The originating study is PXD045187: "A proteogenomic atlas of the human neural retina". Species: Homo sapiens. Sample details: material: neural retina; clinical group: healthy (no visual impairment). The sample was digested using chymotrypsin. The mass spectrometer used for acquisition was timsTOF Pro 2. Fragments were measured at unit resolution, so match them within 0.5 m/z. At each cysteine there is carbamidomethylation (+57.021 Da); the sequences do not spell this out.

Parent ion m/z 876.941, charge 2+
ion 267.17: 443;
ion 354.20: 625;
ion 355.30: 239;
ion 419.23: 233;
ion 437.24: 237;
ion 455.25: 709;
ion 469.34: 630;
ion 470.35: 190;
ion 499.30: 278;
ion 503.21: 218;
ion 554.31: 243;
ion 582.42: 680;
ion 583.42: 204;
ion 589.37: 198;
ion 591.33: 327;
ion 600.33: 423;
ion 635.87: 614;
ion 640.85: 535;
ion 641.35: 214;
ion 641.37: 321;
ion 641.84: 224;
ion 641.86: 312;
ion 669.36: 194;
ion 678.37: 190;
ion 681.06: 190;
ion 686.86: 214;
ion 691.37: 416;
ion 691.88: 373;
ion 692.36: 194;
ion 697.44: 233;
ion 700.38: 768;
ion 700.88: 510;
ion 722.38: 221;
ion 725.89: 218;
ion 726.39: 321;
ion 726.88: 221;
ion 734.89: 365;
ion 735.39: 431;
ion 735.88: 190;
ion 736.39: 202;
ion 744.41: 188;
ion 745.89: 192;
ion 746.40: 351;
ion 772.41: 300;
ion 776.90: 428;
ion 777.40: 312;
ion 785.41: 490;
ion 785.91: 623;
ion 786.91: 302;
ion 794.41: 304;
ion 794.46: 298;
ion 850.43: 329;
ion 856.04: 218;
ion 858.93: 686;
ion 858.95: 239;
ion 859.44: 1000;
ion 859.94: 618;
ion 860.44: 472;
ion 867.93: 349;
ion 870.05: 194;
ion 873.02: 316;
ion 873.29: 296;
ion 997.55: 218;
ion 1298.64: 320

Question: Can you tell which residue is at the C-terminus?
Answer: Residue: phenylalanine (F).

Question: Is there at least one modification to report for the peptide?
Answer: No.

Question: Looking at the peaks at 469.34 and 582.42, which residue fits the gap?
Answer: Measured gap 113.08 versus residue mass 113.08: a match to leucine or isoleucine (L/I).

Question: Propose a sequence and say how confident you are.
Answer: NLKLLDNWDSVTSTF
Certainty: 0.99

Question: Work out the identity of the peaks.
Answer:
mz,ion
267.17,y2
354.20,y3
437.24,y4-H2O
455.25,y4
469.34,b4
470.35,b4 13C
499.30,b8++
554.31,y5
582.42,b5
583.42,b5 13C
600.33,b10++
641.37,y6
669.36,a6
697.44,b6
700.38,b12++
794.46,b7-NH3 or b14++
867.93,parent-H2O++
997.55,b8
1298.64,b11

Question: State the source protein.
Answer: Apolipoprotein A-I (APOA1, P02647), residues 67 to 81.

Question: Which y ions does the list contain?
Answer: y2, y3, y4, y5 and y6.

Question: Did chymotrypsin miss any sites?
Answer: The sequence shows 4: after L2, L4, L5 and W8.

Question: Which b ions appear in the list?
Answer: b4, b5, b6, b8, b10, b11 and b12.